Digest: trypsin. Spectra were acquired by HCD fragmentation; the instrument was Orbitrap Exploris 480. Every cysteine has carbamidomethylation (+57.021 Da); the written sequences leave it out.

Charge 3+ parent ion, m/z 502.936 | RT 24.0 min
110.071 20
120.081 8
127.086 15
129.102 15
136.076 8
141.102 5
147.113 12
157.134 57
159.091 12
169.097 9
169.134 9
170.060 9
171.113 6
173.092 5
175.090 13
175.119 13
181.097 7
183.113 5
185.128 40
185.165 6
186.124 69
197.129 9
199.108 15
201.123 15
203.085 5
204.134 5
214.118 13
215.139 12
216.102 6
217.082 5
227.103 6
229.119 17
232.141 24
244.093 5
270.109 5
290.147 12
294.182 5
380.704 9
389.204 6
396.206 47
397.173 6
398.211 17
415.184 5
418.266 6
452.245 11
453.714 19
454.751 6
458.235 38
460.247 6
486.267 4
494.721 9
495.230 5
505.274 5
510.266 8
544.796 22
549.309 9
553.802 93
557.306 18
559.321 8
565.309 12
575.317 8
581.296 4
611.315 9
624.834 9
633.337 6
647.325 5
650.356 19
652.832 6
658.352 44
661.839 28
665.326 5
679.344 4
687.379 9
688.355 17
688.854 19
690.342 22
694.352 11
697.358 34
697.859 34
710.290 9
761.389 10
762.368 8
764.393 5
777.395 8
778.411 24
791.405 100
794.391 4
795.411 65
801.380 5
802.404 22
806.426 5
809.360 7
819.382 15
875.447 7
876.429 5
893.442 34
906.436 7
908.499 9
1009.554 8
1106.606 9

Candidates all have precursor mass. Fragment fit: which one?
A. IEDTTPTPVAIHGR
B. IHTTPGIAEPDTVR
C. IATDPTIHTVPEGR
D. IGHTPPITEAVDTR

IATDPTIHTVPEGR, listed as C.

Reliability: confident, 99%
Annotated peaks: 175.119 [y(1)], 232.141 [y(2)], 181.097 [y(3)++], 458.235 [y(4)], 557.306 [y(5)], 658.352 [y(6)], 795.411 [y(7)], 398.211 [y(7)++], 908.499 [y(8)], 454.751 [y(8)++], 505.274 [y(9)++], 553.802 [y(10)++], 611.315 [y(11)++], 661.839 [y(12)++], 697.358 [y(13)++], 185.128 [b(2)], 777.395 [y(7)-H2O], 389.204 [y(7)-H2O++], 544.796 [y(10)-H2O++], 652.832 [y(12)-H2O++], 688.355 [y(13)-H2O++], 581.296 [b(6)-H2O], 157.134 [a(2)], 169.134 [internal VP-CO], 171.113 [internal PT-CO], 173.092 [internal AT], 183.113 [internal TV-H2O], 197.129 [internal VP], 199.108 [internal PT], 201.123 [internal TV], 215.139 [internal TI], 217.082 [internal TD], 227.103 [internal PE], 415.184 [internal TDPT], 110.071 [imm. H], 688.854 [y(13)-H2O++ M+1], 697.859 [y(13)++ M+1]